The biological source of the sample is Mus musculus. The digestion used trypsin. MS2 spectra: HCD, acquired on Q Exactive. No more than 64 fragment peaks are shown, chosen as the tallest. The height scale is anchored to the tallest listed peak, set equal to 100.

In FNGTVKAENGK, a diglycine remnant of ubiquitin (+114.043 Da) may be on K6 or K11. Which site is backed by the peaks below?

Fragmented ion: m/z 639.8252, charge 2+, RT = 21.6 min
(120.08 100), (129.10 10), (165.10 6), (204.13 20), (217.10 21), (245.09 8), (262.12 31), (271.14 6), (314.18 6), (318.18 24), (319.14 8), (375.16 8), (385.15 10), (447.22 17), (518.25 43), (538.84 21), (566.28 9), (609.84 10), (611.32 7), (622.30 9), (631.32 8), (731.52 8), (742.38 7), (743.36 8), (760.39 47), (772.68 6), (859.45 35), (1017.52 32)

The modification is on K6: FNGTVK[GG]AENGK. y2 at 204.13, y4 at 447.22 and y5 at 518.25 can be explained by K6 but not by K11.

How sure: very strong
Marked peaks: 204.13: y2, 318.18: y3, 447.22: y4, 518.25: y5, 760.39: y6, 859.45: y7, 1017.52: y9, 566.28: y10^2+, 262.12: b2, 319.14: b3, 129.10: y1-H2O, 742.38: y6-H2O, 743.36: y6-NH3, 245.09: b2-NH3, 314.18: internal-K[GG]A, 120.08: imm(F)